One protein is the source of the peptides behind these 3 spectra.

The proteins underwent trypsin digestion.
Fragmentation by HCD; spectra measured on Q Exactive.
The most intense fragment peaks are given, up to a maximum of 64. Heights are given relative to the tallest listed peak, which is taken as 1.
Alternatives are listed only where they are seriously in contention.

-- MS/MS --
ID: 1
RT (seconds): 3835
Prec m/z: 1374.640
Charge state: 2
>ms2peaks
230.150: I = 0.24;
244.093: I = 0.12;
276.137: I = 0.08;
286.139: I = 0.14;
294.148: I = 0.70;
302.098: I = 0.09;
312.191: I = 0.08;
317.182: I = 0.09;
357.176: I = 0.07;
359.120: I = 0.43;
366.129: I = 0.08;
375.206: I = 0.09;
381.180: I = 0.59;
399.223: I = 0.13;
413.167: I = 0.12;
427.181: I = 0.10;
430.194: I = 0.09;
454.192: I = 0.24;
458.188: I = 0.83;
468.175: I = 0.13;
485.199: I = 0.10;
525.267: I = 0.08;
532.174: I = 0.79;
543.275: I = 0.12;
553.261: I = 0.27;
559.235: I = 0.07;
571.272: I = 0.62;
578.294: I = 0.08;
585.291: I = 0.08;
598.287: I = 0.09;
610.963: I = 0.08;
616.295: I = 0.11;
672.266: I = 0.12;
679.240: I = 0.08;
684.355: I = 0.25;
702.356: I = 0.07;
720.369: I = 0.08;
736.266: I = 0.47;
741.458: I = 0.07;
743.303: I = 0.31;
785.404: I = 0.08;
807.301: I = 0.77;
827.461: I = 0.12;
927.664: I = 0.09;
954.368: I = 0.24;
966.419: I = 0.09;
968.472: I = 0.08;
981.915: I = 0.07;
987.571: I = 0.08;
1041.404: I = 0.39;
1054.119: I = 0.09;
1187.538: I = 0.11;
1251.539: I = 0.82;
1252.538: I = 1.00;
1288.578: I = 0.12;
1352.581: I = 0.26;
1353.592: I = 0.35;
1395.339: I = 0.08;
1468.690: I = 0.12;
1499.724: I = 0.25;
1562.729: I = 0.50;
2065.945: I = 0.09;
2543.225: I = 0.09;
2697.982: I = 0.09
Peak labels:
y2 +M(ox)K 294.15
y3 +S 381.18
y4 +C(triox) 532.17
y5 +F 679.24
y6 +G 736.27
y7 +A 807.30
y8 +F 954.37
y9 +S 1041.40
y11 +PL 1251.54
y12 +T 1352.58
y14 +PI 1562.73
b3 +GDA 244.09
b4 +D 359.12
b5 +V 458.19
b6 +I 571.27
b7 +I 684.36
b8 +T 785.40
y2-CH4SO 230.15
y2-H2O 276.14
y3-CH4SO 317.18
y4-CH4SO 468.18
y6-CH4SO 672.27
y7-CH4SO 743.30
y11-CH4SO 1187.54
b6-H2O 553.26
b11-H2O 968.47
a5 430.19
a6 543.28
int ADV 286.14
int DAD 302.10
int PIT 312.19
int ADVI 399.22
y11 M+1 1252.54
y12 M+1 1353.59
Assignment: GDADVIITGGSEAPITPLSFAGFC(triox)SM(ox)K
Match confidence: probable, 90%

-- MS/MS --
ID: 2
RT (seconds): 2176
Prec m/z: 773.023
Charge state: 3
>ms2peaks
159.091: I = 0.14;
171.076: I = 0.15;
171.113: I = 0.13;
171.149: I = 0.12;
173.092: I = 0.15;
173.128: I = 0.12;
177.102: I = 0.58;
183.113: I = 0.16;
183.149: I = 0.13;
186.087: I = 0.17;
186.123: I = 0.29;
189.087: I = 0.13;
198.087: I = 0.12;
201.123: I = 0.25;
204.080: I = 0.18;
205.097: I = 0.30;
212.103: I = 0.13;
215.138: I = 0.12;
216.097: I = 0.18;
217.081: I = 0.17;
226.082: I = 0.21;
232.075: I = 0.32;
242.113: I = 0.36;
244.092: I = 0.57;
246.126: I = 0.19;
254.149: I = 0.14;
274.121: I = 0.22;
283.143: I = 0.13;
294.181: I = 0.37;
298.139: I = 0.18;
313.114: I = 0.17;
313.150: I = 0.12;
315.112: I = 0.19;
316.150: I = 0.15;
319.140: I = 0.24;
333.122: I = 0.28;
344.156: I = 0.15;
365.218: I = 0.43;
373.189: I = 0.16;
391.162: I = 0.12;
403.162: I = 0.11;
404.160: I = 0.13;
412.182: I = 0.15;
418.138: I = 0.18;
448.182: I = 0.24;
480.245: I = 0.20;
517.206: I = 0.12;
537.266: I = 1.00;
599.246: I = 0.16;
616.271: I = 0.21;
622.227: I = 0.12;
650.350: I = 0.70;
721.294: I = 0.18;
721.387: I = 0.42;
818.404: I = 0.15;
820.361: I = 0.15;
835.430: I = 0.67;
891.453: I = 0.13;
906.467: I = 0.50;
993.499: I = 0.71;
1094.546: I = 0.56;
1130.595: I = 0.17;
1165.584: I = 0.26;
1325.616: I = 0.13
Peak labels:
y2 +FK 294.18
y3 +A 365.22
y3^2 183.11
y4 +D 480.25
y5 +G 537.27
y6 +I 650.35
y7 +A 721.39
y8 +N 835.43
y9 +A 906.47
y10 +S 993.50
y11 +T 1094.55
y12 +A 1165.58
y13 +C(cam) 1325.62
b2 +GF 205.10
b3 +N 319.14
b4 +E 448.18
b5 +C(pam) 622.23
b6 +V 721.29
b7 +V 820.36
y8-NH3 818.40
a2 177.10
int TS-H2O 171.08
int IG 171.11
int TA 173.09
int VT-CO 173.13
int AN 186.09
int TS 189.09
int VT 201.12
int AC(cam)-CO 204.08
int NE-CO 216.10
int NE-H2O 226.08
int AC(cam) 232.08
int NE 244.09
int C(pam)V-CO 246.13
int C(pam)V 274.12
int TAC(cam)-H2O 315.11
int TAC(cam) 333.12
int SANA 344.16
int C(pam)VV 373.19
int FNE 391.16
int EC(pam)V 403.16
int TAC(cam)A 404.16
int NEC(pam) 418.14
int NEC(pam)V 517.21
Assignment: GFNEC(pam)VVTAC(cam)ATSANAIGDAFK
Match confidence: probable, 90%

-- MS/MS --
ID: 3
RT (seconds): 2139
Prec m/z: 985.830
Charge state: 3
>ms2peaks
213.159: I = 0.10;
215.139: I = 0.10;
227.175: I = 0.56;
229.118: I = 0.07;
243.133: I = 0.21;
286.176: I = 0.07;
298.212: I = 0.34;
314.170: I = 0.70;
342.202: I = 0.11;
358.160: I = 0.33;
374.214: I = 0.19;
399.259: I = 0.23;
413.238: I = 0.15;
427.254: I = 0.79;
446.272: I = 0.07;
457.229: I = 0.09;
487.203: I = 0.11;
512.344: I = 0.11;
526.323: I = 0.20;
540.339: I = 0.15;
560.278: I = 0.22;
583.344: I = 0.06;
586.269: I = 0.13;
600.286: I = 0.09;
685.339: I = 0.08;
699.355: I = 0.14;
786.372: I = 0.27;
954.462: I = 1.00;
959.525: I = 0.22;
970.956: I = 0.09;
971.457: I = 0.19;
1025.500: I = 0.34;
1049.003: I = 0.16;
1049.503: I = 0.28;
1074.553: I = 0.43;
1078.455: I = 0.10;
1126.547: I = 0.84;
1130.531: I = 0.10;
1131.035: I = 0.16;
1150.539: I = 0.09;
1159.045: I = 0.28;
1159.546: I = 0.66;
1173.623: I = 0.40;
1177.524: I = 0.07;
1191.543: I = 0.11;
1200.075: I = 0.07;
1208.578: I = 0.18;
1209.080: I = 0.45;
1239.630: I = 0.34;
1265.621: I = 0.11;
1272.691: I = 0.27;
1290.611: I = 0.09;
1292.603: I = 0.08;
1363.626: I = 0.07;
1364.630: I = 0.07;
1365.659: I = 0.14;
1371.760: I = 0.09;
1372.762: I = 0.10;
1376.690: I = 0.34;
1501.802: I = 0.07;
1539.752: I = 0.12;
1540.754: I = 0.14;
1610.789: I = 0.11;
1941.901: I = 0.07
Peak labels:
y4 374.21
y6 +GE 560.28
y8 +PE 786.37
y10 +PA 954.46
y11 +A 1025.50
y12 +T 1126.55
y13 +I 1239.63
y14 +H 1376.69
y15 +Y 1539.75
y16 +A 1610.79
y19^2 +TND 970.96
y21^2 +GV 1049.00
y22^2 +Y 1130.53
y23^2 +G 1159.05
y24^2 +V 1208.58
b2 +IL 227.18
b3 +A 298.21
b4 +E 427.25
b5 +I 540.34
y23-NH3^2 1150.54
y24-NH3^2 1200.08
a4 399.26
a5 512.34
int IV 213.16
int IT 215.14
int EI 243.13
int ITA 286.18
int LAE 314.17
int EIV 342.20
int AEIV 413.24
y19^2 M+1 971.46
y21^2 M+1 1049.50
y22^2 M+1 1131.04
y23^2 M+1 1159.55
y24^2 M+1 1209.08
y15 M+1 1540.75
Assignment: ILAEIVGYGVTNDAYHITAPAPEGEGAAR
Match confidence: confident, 99%

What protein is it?
3-oxoacyl-[acyl-carrier-protein] synthase 2 (Cthe_0932, A3DDY7, Acetivibrio thermocellus).

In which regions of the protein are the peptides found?
GFNECVVTACATSANAIGDAFK (154-175), GDADVIITGGSEAPITPLSFAGFCSMK (180-206), ILAEIVGYGVTNDAYHITAPAPEGEGAAR (252-280).

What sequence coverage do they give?
The peptides include 78 of the 411 residues of the protein (19%).